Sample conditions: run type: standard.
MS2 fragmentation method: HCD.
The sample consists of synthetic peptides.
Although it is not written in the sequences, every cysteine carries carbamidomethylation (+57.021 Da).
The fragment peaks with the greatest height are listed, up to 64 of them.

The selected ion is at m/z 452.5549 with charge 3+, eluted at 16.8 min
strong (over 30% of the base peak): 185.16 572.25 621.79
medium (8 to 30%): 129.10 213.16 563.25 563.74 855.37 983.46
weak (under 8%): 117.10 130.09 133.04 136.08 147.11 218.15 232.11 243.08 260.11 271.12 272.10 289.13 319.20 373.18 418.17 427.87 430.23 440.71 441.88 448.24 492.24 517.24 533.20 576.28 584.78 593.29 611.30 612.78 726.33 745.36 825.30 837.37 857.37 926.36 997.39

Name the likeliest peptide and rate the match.
LVCKEDYETAK [99%]

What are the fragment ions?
{"y1": 147.11, "y2": 218.15, "y3": 319.20, "y4": 448.24, "y5": 611.30, "y6": 726.33, "y7": 855.37, "y8": 983.46, "y8++": 492.24, "y9++": 572.25, "y10++": 621.79, "b2": 213.16, "b3": 373.18, "b6": 745.36, "y1-H2O": 129.10, "y1-NH3": 130.09, "y4-H2O": 430.23, "y5-H2O": 593.29, "y7-H2O": 837.37, "y9-H2O++": 563.25, "y9-NH3++": 563.74, "y10-H2O++": 612.78, "a2": 185.16, "VC-CO internal": 232.11, "VC internal": 260.11, "CK internal": 289.13, "CKE internal": 418.17, "VCKE internal": 517.24, "CKED internal": 533.20, "immonium C(cam)": 133.04, "immonium Y": 136.08}